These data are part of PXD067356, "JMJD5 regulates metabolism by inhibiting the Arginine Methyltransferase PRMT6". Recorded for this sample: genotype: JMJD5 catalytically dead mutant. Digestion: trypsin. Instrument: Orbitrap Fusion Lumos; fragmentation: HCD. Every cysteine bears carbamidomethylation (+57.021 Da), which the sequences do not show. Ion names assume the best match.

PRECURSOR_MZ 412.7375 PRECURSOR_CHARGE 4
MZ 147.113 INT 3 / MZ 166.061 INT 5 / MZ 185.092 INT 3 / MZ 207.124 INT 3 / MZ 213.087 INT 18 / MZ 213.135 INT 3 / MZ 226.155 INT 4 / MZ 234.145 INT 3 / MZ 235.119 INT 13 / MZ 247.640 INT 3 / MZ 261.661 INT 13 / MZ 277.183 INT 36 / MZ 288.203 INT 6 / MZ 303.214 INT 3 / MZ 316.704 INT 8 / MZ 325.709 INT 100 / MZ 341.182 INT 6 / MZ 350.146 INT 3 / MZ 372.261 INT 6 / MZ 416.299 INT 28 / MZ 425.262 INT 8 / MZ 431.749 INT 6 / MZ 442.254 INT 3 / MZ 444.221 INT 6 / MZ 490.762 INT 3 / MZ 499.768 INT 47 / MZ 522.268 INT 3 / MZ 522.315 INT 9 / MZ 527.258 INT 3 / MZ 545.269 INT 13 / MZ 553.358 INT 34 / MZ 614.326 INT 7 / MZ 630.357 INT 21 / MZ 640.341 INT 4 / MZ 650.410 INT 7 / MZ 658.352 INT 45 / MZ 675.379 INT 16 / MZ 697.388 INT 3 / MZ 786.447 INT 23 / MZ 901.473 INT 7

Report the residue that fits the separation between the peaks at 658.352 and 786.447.
The step is 128.095; lysine (K) has residue mass 128.095 and matches it.

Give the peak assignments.
147.113 [y1]; 303.214 [y2]; 416.299 [y3]; 553.358 [y4]; 277.183 [y4++]; 650.410 [y5]; 325.709 [y5++]; 431.749 [y7++]; 444.221 [b4]; 545.269 [b5]; 658.352 [b6]; 786.447 [b7]; 442.254 [b8++]; 499.768 [b9++]; 527.258 [b5-H2O]; 640.341 [b6-H2O]; 490.762 [b9-H2O++]; 630.357 [a6]; 185.092 [int PD-CO]; 207.124 [int PH-CO]; 213.087 [int PD]; 226.155 [int KP]; 235.119 [int PH]; 341.182 [int KPD]; 350.146 [int DPH]

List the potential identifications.
GRTETLKPDPHLRK 99%